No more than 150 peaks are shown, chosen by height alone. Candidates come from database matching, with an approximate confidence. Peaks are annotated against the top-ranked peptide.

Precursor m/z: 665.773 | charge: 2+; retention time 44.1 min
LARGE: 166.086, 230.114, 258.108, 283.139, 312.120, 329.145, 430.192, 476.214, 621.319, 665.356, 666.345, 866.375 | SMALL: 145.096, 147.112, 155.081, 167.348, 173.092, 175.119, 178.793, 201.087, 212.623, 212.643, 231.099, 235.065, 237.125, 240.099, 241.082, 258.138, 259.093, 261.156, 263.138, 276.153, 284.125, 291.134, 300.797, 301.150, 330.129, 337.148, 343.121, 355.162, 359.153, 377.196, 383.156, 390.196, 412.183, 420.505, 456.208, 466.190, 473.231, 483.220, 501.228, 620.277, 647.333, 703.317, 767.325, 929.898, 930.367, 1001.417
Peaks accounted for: 175.119 -> y1, 377.196 -> y3, 620.277 -> y5, 767.325 -> y6, 930.367 -> y7, 1001.417 -> y8, 259.093 -> b2, 330.129 -> b3, 703.317 -> y6-64, 241.082 -> b2-18, 312.120 -> b3-18, 383.156 -> b4-18, 231.099 -> a2
Peptide: EEAAYM(+15.99)QDMAR
Confidence in the match: confident, 99%
Monoisotopic mass: 1329.5329 Da | Source protein: AarF domain containing kinase 5 (Adck5, G3V9I7) | Neutral mass: 1329.531 Da | Order not fixed by the main ion series: Q7-D8, M9-A10

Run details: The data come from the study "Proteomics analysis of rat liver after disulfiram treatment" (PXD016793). The sample originates from Rattus norvegicus. Sample details: strain: Sprague-Dawley; material: liver; treatment: none (standard diet alone); dose: 0 mg/kg body weight; medium: standard diet; time: 12 weeks. Digestion enzyme: trypsin. Instrument: Q Exactive, HCD.